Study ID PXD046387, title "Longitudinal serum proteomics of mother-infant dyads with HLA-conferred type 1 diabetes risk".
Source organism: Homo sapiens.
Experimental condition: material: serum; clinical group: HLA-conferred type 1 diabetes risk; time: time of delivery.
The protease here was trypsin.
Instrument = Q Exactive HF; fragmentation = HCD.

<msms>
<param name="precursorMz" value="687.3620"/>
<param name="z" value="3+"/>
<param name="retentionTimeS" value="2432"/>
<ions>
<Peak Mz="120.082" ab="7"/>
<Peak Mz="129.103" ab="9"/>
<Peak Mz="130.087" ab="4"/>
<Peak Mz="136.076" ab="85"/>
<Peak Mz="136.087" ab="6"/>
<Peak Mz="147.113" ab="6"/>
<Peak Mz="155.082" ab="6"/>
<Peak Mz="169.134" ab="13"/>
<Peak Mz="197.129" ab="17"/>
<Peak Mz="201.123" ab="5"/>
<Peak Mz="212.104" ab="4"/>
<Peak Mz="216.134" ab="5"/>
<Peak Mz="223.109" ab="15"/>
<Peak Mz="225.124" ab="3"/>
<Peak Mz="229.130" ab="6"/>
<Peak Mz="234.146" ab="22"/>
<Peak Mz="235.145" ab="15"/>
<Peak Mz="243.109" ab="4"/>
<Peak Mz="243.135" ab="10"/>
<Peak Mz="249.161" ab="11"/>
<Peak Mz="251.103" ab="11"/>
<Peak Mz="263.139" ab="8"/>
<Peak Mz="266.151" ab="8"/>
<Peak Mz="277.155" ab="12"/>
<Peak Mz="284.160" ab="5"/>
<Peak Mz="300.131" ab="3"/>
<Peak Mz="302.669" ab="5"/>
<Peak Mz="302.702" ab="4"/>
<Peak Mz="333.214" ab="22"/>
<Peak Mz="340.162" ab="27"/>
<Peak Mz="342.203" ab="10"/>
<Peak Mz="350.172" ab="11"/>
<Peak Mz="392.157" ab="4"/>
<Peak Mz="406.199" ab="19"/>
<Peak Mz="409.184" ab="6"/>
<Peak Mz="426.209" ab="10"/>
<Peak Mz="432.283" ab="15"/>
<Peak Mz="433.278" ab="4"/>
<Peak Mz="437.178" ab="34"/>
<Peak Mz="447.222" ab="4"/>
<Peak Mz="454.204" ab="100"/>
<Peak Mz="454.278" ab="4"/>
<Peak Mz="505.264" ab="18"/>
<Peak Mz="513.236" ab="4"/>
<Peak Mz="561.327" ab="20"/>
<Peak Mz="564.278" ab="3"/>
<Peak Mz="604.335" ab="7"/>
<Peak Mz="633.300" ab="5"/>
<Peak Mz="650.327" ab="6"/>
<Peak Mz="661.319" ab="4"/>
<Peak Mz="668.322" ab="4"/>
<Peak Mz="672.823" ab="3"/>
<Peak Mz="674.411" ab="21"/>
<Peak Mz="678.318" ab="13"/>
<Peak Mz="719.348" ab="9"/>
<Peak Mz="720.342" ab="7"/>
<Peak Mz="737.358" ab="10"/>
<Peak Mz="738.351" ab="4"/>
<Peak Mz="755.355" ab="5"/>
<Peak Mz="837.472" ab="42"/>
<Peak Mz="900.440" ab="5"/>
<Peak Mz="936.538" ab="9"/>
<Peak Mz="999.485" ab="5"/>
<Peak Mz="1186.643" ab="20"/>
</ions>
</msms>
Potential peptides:
1. [-17.0265]-QLPGGQNPVSYVYLEVVSK (0.99)
PTMs: cyclisation to pyroglutamate on the N-terminus
Formula: C95H146N22O29
Calculated mass: 2059.0626 Da
Precursor error: +0.8 ppm
Explained intensity: 67%
Bond coverage: 12 of 18
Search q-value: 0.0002
From protein: Complement C5 (C5, P01031)
Residues: 91-109
Species: Homo sapiens
Measured neutral mass: 2059.064 Da
Annotation: 147.113 is y1 +K, 234.146 is y2 +S, 333.214 is y3 +V, 432.283 is y4 +V, 561.327 is y5 +E, 674.411 is y6 +L, 837.472 is y7 +Y, 936.538 is y8 +V, 1186.643 is y10 +SY, 225.124 is b2 +[-17.0265]-QL, 564.278 is b6, 678.318 is b7 +N, 129.103 is y1-H2O, 130.087 is y1-NH3, 216.134 is y2-H2O, 197.129 is a2, 650.327 is a7, 212.104 is internal-PGG, 243.109 is internal-GGQ, 266.151 is internal-PVS-H2O, 284.160 is internal-PVS, 300.131 is internal-GQN, 340.162 is internal-QNP, 342.203 is internal-LEV, 350.172 is internal-VSY, 406.199 is internal-YLE, 447.222 is internal-PVSY, 454.204 is internal-PGGQN, 505.264 is internal-VYLE, 513.236 is internal-SYVY, 136.076 is Y immonium